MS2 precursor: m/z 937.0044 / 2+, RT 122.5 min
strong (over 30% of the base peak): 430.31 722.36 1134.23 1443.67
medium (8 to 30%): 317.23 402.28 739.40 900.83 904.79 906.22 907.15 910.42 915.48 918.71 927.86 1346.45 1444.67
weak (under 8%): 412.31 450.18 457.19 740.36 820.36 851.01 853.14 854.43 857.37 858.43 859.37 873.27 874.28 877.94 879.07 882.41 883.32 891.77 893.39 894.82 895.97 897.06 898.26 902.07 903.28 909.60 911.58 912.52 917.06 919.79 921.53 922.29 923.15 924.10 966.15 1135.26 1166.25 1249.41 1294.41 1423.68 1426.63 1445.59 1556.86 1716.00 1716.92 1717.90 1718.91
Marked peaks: 450.18 y3 +FQR, 820.36 y6 +IQE, 907.15 y7 +S, 1134.23 y9 +NL, 1249.41 y10 +D, 1346.45 y11 +P, 1443.67 y12 +P, 722.36 y12^2+, 1556.86 y13 +I, 317.23 b1 +(+229.16)-S, 430.31 b2 +I, 739.40 b5 +PPD, 1294.41 b10, 1423.68 b11 +E, 1426.63 y12-NH3, 412.31 b2-H2O, 402.28 a2, 927.86 p-H2O^2+, 740.36 b5 13C, 1135.26 y9 13C, 1444.67 y12 13C
Proposed peptide: (+229.16)-SIPPDNLSIQEFQR 99%
Theoretical neutral mass: 1871.9944 Da; Precursor mass error: -0.1 ppm; Cleavages seen: 9 of 13; Protein's organism: Homo sapiens; Measured neutral mass: 1871.994 Da

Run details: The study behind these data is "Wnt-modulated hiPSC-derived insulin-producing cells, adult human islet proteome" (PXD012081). The specimen is from Homo sapiens. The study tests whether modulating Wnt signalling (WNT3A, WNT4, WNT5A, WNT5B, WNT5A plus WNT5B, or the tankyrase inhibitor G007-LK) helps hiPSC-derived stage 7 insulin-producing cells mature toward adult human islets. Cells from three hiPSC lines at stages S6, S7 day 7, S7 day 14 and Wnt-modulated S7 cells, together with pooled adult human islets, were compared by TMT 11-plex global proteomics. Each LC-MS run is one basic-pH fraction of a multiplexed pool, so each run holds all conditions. Sample details: run type: fraction series; material: hiPSC-derived pancreatic endocrine cells and adult pancreatic islets (mixed in TMT pool); extract: basic pH reversed-phase peptide fraction. The enzyme used for digestion was trypsin. Tandem mass spectra were obtained on Orbitrap Fusion by means of CID fragmentation. MS2 resolution: low (0.5 m/z tolerance).